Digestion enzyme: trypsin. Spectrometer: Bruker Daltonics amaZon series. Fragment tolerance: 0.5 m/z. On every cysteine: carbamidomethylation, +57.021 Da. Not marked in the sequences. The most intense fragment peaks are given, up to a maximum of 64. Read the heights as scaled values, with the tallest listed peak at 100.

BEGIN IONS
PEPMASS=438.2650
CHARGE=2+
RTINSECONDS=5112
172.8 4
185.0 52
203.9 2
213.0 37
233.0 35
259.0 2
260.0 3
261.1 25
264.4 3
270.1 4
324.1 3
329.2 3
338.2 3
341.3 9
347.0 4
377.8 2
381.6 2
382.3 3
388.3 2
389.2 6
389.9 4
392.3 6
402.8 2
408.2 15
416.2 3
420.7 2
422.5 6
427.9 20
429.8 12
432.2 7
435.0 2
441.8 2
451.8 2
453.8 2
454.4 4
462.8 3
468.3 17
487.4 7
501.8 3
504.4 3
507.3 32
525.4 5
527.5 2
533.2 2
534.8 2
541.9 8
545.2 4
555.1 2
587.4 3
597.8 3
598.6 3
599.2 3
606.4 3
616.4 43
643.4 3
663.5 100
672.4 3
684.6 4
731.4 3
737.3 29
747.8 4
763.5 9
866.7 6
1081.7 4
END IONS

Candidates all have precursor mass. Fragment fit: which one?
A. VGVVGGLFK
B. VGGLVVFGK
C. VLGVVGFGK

Candidate C. In terms of matched b and y ions, the counts are 3 for A, 4 for B and 11 for C.

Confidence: confident, 99%
Fragment ions:
y4 408.2
y5 507.3
y6 606.4
y7 663.5
b2 213.0
b3 270.1
b5 468.3
b6 525.4
b7 672.4
a2 185.0
a4 341.3